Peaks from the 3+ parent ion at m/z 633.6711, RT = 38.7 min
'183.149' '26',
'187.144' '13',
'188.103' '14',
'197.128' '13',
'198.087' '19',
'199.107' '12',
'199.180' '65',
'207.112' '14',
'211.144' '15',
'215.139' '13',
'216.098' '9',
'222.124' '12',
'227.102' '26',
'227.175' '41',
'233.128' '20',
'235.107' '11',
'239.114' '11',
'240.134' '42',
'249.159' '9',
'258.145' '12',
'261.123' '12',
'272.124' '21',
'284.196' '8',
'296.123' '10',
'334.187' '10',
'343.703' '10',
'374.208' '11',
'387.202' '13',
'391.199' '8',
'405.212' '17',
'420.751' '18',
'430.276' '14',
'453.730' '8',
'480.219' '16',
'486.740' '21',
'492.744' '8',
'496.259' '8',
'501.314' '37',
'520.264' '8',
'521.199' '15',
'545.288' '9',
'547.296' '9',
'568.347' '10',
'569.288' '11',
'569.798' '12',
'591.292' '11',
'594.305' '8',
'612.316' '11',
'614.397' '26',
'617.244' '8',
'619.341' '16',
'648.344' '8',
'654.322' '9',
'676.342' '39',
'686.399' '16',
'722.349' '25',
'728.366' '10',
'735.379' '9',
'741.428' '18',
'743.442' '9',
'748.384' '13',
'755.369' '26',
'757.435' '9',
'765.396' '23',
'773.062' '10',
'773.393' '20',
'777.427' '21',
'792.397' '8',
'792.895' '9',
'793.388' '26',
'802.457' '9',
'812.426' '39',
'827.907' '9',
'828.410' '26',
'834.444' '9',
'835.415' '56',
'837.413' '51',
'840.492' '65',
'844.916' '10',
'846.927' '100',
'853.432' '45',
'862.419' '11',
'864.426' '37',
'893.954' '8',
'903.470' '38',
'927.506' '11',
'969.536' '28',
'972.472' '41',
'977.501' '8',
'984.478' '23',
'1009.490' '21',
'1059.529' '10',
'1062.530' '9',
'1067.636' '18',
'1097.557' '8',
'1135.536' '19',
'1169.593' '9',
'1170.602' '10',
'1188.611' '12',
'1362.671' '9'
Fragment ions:
- a2, 199.180
- b2, 227.175
- y8²⁺, 420.751
- y4, 430.276
- y5, 501.314
- y10²⁺, 594.305
- y6, 614.397
- y7, 743.442
- y14-H2O²⁺, 792.397
- y14-H2O²⁺ iso1, 792.895
- y15-H2O²⁺, 827.907
- y15-NH3²⁺, 828.410
- y8, 840.492
- y9, 969.536
- y10-H2O, 1169.593
- y10-H2O iso1, 1170.602
Suggested sequence: LLANGDKW[Dioxidation]EPELAAAIR
P(correct): 90%
Mods: dioxidation on W8 | Elemental formula: C84H135N23O27 | Monoisotopic mass: 1897.9898 Da | Precursor error: +0.9 ppm | Share of listed intensity explained: 21% | Cleavages seen: 8 of 16 | Organism: Chaetomium thermophilum | Precursor neutral mass: 1897.991 Da | Residues the ladder does not order: A3-K7, A14-R17

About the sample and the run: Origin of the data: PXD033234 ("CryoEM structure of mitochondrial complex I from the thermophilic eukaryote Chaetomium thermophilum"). The sample under study is from Thermochaetoides thermophila. Purified complex I reduced with TCEP, alkylated with IAA, digested on S-Trap, C18 desalted; nanoLC on 50 cm C18 column, 45 min gradient, Orbitrap Fusion Lumos data-dependent HCD. Sample conditions: material: purified mitochondrial complex I. The proteins underwent trypsin digestion. For these measurements the instrument was Orbitrap Fusion Lumos and fragmentation was done by HCD.